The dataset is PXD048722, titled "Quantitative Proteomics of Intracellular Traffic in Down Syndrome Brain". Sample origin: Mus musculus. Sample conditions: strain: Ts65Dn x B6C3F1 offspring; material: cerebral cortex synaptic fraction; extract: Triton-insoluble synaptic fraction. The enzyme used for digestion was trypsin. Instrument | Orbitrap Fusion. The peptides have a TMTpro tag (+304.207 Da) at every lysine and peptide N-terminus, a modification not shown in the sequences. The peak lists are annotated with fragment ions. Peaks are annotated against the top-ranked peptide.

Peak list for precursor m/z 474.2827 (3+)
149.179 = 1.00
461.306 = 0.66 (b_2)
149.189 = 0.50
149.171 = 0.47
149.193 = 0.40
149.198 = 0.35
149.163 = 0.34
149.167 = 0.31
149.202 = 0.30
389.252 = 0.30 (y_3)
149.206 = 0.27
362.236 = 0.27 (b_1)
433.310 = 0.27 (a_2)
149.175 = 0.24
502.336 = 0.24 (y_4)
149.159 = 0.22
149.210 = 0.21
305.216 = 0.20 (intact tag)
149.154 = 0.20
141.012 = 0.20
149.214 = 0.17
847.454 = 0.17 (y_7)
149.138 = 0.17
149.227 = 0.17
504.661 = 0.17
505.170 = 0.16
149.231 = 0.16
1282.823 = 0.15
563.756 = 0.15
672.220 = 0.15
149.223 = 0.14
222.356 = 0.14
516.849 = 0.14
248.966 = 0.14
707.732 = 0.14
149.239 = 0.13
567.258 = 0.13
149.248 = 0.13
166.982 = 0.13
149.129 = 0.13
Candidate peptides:
1. GVLSEELLTR (very high, 98%)
Calculated monoisotopic mass: 1419.8258 Da; Error: +0.3 ppm; Cleavages seen: 5 of 9; Precursor neutral mass: 1419.826 Da; Order not shown by the fragments: S4-E6, L8-R10